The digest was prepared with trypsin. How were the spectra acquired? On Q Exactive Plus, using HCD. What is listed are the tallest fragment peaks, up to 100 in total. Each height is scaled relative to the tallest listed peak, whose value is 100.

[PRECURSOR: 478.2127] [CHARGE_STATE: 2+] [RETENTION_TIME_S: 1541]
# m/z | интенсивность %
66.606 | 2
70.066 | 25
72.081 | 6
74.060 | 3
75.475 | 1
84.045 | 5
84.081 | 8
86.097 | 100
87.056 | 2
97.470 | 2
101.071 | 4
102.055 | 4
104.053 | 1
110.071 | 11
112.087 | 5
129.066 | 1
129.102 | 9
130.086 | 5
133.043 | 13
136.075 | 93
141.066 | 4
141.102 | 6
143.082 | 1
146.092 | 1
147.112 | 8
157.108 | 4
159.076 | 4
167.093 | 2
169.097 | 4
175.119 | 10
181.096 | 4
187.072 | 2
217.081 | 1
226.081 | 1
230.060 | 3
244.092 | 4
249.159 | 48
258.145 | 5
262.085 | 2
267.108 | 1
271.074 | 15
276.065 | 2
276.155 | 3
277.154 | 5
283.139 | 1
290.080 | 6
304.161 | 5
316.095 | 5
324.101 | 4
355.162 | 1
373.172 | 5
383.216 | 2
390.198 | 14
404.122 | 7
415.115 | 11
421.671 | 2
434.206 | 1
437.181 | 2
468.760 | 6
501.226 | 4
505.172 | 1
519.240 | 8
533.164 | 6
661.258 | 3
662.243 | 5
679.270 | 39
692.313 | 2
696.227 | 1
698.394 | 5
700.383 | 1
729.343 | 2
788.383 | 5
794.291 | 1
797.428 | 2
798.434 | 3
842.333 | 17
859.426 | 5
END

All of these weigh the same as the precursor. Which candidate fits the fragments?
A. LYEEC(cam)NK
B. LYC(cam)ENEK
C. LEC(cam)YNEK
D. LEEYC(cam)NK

B
Matched b and y ions stand at 5 for A, 9 for B, 5 for C and 3 for D.

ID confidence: firm
Assigned peaks:
- 84.045: E-H2O immonium
- 84.081: K-NH3 immonium
- 86.097: L/I immonium
- 87.056: N immonium
- 102.055: E immonium
- 129.102: y1-H2O
- 130.086: y1-NH3
- 133.043: C(cam) immonium
- 136.075: Y immonium
- 147.112: y1
- 226.081: internal-EN-H2O
- 244.092: internal-EN
- 249.159: a2
- 258.145: y2-H2O
- 262.085: internal-C(cam)E-CO
- 276.155: y2
- 277.154: b2
- 290.080: internal-C(cam)E
- 324.101: internal-YC(cam)
- 373.172: y3-NH3
- 390.198: y3
- 404.122: internal-C(cam)EN
- 421.671: y6^2
- 437.181: b3
- 501.226: y4-H2O
- 519.240: y4
- 533.164: internal-C(cam)ENE
- 661.258: y5-H2O
- 662.243: y5-NH3
- 679.270: y5
- 842.333: y6